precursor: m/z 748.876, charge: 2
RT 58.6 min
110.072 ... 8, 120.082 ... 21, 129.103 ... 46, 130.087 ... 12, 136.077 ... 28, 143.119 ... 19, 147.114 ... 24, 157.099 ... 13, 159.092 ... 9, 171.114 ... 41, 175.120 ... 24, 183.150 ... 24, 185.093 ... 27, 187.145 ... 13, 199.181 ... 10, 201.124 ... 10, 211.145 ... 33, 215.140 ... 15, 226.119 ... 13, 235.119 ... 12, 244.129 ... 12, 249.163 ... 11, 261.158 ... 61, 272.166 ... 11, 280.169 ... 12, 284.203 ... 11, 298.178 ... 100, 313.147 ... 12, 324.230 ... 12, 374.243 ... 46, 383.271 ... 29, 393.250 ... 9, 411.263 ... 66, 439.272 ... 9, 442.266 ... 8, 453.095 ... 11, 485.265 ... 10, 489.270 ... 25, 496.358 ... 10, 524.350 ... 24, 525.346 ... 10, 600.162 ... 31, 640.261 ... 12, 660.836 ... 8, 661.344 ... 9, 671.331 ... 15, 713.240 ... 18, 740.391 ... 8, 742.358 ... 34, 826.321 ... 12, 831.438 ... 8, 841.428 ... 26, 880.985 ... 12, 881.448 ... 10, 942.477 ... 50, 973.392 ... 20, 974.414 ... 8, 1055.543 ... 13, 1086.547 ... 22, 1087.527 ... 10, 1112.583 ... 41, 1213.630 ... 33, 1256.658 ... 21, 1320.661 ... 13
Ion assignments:
120.082  imm. F
129.103  y1-H2O
130.087  y1-NH3
147.114  y1
157.099  a2
185.093  b2
244.129  y2-NH3
261.158  y2
280.169  b3-H2O
298.178  b3
324.230  int PLI
374.243  y3
383.271  a4
393.250  b4-H2O
411.263  b4
453.095  int ADC(triox)D
489.270  y4
524.350  b5
640.261  y5
973.392  y8
Possible peptides:
- SPLIIFADC(triox)DLNK (prob. 90%)
Modifications: trioxidation on C9
Chemical formula: C65H105N15O23S
Calculated monoisotopic mass: 1495.7228 Da
Bond coverage: 9 of 12
Protein match: Cytosolic 10-formyltetrahydrofolate dehydrogenase (ALDH1L1, O75891)
Organism: Homo sapiens

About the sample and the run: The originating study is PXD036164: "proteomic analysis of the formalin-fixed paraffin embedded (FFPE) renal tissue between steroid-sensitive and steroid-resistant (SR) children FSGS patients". Biological source: Homo sapiens. Sample conditions: material: kidney biopsy, formalin-fixed paraffin-embedded; clinical group: focal segmental glomerulosclerosis (children). Protein digestion was performed with trypsin. Spectra from Q Exactive HF, fragmentation method HCD.